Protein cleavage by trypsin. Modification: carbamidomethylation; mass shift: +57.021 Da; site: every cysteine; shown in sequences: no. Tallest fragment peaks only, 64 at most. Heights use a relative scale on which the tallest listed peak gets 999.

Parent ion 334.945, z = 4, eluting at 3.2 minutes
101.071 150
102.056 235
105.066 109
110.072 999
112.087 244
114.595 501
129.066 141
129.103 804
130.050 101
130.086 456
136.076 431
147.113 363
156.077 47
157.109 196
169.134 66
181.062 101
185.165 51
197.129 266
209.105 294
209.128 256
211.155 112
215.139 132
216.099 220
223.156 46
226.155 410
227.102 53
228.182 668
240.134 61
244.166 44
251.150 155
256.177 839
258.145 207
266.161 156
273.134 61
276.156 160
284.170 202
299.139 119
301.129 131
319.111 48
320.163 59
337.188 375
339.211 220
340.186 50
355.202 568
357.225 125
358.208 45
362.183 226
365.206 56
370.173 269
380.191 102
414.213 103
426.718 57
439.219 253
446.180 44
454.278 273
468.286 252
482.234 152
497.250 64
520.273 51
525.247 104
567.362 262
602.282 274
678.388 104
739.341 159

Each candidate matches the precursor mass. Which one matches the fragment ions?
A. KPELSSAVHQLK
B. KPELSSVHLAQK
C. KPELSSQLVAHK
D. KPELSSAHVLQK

Chosen: C (KPELSSQLVAHK). Totals of matched b and y ions: 4 for A, 4 for B, 7 for C and 5 for D.

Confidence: 0.99
Peak identities: Q immonium = 101.071; E immonium = 102.056; b2-NH3++ = 105.066; H immonium = 110.072; y1-H2O = 129.103; y1-NH3 = 130.086; y1 = 147.113; b2-NH3 = 209.128; b2 = 226.155; y2-H2O = 266.161; y2 = 284.170; b3-H2O = 337.188; PEL internal = 340.186; b3 = 355.202; y4 = 454.278; b4 = 468.286; y5 = 567.362; y6-NH3 = 678.388
Probable second peptide in the scan: RVTELHYYEK/4 at m/z 335.18, with b2 = 256.177; y2 = 276.156; b3 = 357.225; y3 = 439.219; y4 = 602.282; y5 = 739.341